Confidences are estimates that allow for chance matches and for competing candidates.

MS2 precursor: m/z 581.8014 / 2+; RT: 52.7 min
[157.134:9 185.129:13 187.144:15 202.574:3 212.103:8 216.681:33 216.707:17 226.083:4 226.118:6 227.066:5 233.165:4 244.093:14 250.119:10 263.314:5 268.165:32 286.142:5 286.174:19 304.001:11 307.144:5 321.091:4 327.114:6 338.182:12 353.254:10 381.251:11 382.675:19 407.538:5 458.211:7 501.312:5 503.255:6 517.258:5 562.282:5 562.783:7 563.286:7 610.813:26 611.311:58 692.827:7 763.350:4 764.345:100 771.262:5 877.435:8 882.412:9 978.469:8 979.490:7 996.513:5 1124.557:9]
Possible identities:
* LATIPSC[+57.0215]LC[+57.0215]K, probability 90%
Mods: carbamidomethylation on C7 and carbamidomethylation on C9 | Formula: C49H87N13O15S2 | Monoisotopic mass: 1161.5886 Da | Mass error: -0.3 ppm | Matched intensity: 40% | Source protein: Opsin-1, short-wave-sensitive 2 (opn1sw2, Q9W6A8) | Residues whose order the peaks leave open: L1-A2, P5-L8, C9-K10
Ion assignments:
mz,ion
764.345,y6
268.165,b3-H2O
286.174,b3
382.675,y6++
185.129,b2
381.251,b4-H2O
157.134,a2
978.469,y8
877.435,y7
458.211,internal-IPSC[+57.0215]
307.144,y2

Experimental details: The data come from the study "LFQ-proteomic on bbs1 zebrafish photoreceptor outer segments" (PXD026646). Organism of origin: Danio rerio. Sample details: material: photoreceptor outer segments (retina); genotype: wild type sibling; time: adult, 5 months; extract: sucrose gradient enriched outer segments. Cleaved with trypsin. Acquisition details: instrument Q Exactive HF, fragmentation HCD.